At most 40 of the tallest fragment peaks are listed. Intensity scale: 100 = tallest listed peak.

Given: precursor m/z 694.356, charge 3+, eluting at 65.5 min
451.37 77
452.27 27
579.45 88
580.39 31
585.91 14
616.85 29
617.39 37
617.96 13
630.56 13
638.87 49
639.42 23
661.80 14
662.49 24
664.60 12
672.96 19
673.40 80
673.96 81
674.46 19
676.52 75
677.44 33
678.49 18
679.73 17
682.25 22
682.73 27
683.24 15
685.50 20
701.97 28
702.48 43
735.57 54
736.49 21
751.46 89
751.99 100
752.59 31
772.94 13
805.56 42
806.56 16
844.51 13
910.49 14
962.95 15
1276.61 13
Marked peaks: 638.87 -> y11++, 805.56 -> b5, 806.56 -> b5 isotope, 910.49 -> b14++, 1276.61 -> y11, 844.51 -> b13-H2O++
Best hit: (tmtpro)-TGTLQPWNSDSTLNSR, 0.60
Neutral mass: 2080.046 Da

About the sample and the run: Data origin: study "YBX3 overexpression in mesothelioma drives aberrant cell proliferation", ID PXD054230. Organism(s): Homo sapiens. Recorded for this sample: material: cultured cells; extract: OOPS interface (RNA-bound proteins); mixed conditions: mesothelioma patient-derived cell lines 7T, 8T, 13T and healthy primary control cells. Digestion was done with trypsin. Spectra were acquired by CID fragmentation; the instrument was Orbitrap Fusion Lumos. Fragment m/z values are accurate only to about 0.5.